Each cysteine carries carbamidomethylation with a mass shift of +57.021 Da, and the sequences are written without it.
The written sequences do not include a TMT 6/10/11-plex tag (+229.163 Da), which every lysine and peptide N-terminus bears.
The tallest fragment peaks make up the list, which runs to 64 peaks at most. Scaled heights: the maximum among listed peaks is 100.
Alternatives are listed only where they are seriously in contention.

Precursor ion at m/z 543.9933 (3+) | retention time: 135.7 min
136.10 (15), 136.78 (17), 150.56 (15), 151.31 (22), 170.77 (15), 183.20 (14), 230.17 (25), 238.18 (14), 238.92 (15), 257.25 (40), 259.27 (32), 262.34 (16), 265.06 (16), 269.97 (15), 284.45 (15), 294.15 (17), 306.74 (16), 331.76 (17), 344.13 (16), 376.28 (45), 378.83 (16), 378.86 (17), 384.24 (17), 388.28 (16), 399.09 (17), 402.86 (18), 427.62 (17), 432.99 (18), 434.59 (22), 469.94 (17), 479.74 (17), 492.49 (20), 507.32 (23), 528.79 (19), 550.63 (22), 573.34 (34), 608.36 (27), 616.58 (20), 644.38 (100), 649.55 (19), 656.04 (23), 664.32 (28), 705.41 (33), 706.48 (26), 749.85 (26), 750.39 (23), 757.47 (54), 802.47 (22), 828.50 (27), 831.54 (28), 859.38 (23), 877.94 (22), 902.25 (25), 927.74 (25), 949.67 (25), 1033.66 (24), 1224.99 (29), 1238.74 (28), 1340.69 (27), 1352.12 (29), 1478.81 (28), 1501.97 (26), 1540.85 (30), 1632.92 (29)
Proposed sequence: EITALAPPTMK [confident, 99%]
Cleavages seen: 8 of 10
Precursor neutral mass: 1628.958 Da
Residues whose order the peaks leave open: E1-T3
Peak identities: 644.38 (b4), 757.47 (b5), 376.28 (y1), 573.34 (b3), 705.41 (y4), 828.50 (b6), 608.36 (y3), 230.17 (tag ion), 507.32 (y2), 802.47 (y5)

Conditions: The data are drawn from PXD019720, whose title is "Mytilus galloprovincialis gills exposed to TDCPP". Taxon: Mytilus galloprovincialis. Proteins were cut into peptides with trypsin. Acquired on LTQ Orbitrap Elite.